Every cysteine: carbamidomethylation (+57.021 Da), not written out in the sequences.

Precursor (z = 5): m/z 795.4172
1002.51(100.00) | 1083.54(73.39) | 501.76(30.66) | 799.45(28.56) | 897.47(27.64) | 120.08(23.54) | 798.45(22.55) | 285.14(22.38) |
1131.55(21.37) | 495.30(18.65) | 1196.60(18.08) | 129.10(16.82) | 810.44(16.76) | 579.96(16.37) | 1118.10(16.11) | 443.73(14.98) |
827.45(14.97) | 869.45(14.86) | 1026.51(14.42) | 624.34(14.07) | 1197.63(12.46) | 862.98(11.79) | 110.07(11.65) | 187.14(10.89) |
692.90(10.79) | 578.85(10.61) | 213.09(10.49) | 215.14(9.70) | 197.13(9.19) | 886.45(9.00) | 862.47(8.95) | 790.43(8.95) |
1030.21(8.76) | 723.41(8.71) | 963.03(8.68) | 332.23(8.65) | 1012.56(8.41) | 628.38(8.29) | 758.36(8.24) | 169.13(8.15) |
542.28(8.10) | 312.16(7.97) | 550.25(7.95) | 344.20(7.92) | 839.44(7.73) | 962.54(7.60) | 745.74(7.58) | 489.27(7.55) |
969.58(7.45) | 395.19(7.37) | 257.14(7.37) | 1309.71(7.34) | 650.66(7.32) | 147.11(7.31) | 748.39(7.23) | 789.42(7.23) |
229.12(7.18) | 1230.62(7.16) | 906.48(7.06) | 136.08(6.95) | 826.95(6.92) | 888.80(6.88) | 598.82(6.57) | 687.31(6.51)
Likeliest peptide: HFQHHAKPNIFHKDPDVTVAPVFLLGESSVEYGKK isolated at M+1
Reliability: favoured, 70%
Lower-ranked matches: HFQHHAKPN[Deamidated]IFHKDPDVTVAPVFLLGESSVEYGKK (outside chance, 20%)
Deamidation and a 13C precursor both add about 1 Da.
Source protein: Fatty acid desaturase 3 (FADS3, Q9Y5Q0)
Position in protein: 219-253
Observed mass: 3972.050 Da (M+1 peak)
Peak labels for the first candidate:
110.07,H immonium
120.08,F immonium
129.10,y1-H2O
136.08,Y immonium
147.11,y1
169.13,int(PV-CO)
197.13,int(PV)
213.09,int(DP)
229.12,int(VE)
257.14,a2
285.14,b2
312.16,int(PDV)
332.23,y3
344.20,int(PVF)
395.19,b3-H2O
443.73,b7++
495.30,y4
542.28,y10++
550.25,b4
579.96,b14+++
598.82,y11++
624.34,y5
650.66,b16+++
687.31,b5
723.41,y6
745.74,y21+++
758.36,b6
810.44,y7
826.95,y15++
827.45,y15++ iso1
839.44,b22+++
862.47,y16++
862.98,y16++ iso1
869.45,b14++
886.45,b7
897.47,y8
962.54,y18++
1026.51,y9
1083.54,y10
1118.10,y21++
1309.71,y12

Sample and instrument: Organism: Homo sapiens. Digestion: trypsin. Fragmentation was done with HCD.